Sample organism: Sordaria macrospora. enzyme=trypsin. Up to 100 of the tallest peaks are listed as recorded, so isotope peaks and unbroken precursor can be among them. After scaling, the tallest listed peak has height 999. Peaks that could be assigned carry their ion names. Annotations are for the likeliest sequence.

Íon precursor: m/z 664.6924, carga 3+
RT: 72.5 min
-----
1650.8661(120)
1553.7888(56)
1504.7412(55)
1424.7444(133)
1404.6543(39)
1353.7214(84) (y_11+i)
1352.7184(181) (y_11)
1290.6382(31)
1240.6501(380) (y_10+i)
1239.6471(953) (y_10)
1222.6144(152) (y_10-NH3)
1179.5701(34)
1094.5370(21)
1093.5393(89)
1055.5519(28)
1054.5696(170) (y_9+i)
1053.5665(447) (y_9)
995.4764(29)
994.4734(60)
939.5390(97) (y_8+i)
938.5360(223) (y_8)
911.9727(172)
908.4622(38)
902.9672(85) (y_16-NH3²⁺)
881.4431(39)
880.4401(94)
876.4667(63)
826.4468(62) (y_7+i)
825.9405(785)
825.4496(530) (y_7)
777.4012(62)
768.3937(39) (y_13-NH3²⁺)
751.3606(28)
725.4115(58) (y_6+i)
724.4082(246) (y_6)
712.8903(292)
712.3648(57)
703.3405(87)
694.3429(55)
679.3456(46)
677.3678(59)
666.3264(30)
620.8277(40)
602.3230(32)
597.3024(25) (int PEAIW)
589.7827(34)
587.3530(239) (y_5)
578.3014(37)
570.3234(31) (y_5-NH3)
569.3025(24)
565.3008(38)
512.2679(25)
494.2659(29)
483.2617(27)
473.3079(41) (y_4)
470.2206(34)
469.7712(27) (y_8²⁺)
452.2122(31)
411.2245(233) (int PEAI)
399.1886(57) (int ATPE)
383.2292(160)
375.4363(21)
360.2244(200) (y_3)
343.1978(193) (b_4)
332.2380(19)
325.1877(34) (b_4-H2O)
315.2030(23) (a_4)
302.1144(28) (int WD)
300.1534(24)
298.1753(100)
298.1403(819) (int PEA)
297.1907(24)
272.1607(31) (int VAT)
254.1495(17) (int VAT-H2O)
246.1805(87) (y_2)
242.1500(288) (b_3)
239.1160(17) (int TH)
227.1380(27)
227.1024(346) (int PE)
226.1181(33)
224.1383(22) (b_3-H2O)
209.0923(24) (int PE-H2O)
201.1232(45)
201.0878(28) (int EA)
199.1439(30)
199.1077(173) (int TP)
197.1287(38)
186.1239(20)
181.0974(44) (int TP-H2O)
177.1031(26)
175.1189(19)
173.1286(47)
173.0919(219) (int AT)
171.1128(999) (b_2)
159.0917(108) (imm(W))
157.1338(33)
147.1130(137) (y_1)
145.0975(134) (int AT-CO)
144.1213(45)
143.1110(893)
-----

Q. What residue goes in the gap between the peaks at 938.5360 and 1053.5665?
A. The interval measures 115.0305 and matches aspartate (D), residue mass 115.0269.

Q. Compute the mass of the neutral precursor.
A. 1991.055 Da [(m/z − 1.00728) × 3].

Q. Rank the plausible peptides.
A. AVATPEAIWDLTHNINVK 99%

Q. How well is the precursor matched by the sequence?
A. The calculated m/z equals 664.6898; accordingly, the error equals +3.9 ppm.

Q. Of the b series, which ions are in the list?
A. b2, b3 and b4.

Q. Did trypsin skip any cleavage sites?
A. No missed cleavages.